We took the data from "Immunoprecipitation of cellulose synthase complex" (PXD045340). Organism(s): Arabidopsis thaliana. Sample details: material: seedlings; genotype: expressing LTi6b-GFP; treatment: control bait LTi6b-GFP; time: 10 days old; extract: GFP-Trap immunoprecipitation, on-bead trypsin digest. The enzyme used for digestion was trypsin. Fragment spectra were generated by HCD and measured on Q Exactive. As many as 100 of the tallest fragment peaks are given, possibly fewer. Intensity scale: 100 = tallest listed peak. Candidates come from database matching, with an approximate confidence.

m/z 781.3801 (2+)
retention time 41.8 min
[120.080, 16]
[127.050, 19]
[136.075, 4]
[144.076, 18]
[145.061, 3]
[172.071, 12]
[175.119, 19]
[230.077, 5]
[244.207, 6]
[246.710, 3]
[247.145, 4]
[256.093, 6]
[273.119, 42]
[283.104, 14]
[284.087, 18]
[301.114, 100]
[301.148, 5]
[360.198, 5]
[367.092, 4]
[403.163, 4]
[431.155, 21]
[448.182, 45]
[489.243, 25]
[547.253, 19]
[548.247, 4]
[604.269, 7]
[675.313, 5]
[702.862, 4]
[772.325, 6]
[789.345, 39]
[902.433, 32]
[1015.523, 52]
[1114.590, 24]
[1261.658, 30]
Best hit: (+57.02)-NEFVLINADENAR (likely, 80%)
Measured neutral mass: 1560.746 Da
Matched peaks: {"b2": 301.114, "y9": 1015.523, "b3": 448.182, "a2": 273.119, "y7": 789.345, "y8": 902.433, "y11": 1261.658, "y4": 489.243, "y10": 1114.590, "b3-NH3": 431.155, "b4": 547.253, "y1": 175.119, "a1": 144.076, "b2-NH3": 284.087, "Imm-F": 120.080, "b2-H2O": 283.104, "b1": 172.071, "y5": 604.269, "y7-NH3": 772.325, "y6": 675.313, "y3": 360.198, "internal FV": 247.145}